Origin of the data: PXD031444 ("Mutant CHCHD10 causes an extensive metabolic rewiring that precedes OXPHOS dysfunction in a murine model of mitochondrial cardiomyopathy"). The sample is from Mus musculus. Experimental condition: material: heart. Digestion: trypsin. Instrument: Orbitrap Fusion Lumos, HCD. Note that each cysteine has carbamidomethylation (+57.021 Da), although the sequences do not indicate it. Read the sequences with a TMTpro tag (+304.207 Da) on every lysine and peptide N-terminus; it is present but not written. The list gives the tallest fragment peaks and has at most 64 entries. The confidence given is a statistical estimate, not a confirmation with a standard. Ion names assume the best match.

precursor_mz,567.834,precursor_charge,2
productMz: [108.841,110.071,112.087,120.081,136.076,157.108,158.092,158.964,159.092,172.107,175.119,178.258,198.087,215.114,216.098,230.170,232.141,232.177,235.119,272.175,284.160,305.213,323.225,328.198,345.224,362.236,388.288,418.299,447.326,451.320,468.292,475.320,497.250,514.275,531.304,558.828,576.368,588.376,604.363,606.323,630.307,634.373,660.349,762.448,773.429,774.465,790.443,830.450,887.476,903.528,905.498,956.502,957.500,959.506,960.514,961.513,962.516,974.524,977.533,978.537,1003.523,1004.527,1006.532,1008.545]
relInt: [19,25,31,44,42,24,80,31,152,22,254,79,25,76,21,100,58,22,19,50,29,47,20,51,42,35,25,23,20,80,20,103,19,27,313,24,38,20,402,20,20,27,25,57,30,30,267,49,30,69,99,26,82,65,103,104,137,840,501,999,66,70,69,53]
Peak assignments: y1 (175.12), y2 (232.14), y3 (345.22), y4 (531.30), y5 (660.35), y6 (773.43), b1 (362.24), b2 (475.32), b3 (604.36), b4 (790.44), b5 (903.53), y1-H2O (157.11), y1-NH3 (158.09), y2-NH3 (215.11), y3-NH3 (328.20), y4-NH3 (514.28), a2 (447.33), a3 (576.37), a4 (762.45), p-H2O 2+ (558.83), Imm-R-NH3 (112.09), Imm-W (159.09), whole tag (305.21)
Candidate: GLEWIGR
Assignment confidence: 95%
Molecular formula: C46[13C]7H84N12[15N]2O13; Calculated monoisotopic mass: 1133.6518 Da; Matched intensity: 35%; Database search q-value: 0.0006; Observed mass: 1133.653 Da